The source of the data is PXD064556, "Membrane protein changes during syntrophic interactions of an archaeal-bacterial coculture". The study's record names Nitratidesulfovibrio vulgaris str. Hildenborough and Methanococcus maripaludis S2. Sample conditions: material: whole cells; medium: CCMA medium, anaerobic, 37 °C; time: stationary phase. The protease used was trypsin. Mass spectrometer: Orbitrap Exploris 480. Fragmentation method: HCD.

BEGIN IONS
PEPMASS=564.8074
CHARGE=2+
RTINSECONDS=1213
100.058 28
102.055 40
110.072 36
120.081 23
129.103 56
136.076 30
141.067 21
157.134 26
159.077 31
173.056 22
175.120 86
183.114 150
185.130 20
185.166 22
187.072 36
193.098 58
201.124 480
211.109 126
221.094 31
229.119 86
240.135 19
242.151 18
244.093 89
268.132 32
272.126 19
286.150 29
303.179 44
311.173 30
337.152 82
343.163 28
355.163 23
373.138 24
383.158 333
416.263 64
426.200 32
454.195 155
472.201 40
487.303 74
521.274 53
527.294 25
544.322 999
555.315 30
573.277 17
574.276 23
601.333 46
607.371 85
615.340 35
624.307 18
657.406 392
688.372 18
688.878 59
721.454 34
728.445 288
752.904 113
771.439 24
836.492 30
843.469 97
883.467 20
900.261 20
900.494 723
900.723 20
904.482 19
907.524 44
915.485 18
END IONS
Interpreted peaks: y1 +R = 175.120, y2 +Q = 303.179, y3 +I = 416.263, y4 +A = 487.303, y5 +G = 544.322, y6 +I = 657.406, y7 +A = 728.445, y8 +D = 843.469, y9 +G = 900.494, b2 +EV = 229.119, b5 +GDA = 472.201, y2-NH3 = 286.150, y5-NH3 = 527.294, y9-NH3 = 883.467, b2-H2O = 211.109, b3-H2O = 268.132, b4-H2O = 383.158, b5-H2O = 454.195, b7-H2O = 624.307, a1 = 102.055, a2 = 201.124, int AI-CO = 157.134, int DA-CO = 159.077, int GD = 173.056, int AI = 185.130, int DA = 187.072, int IQ = 242.151, int GDA = 244.093, int VGD = 272.126, int VGDA = 343.163
Leading candidate: EVGDAIGAIQR
Estimated confidence: 0.99
Mods: none
Molecular formula: C47H81N15O17
Calculated mass: 1127.5935 Da
Neutral mass: 1127.600 Da
Residues whose order the peaks leave open: E1-V2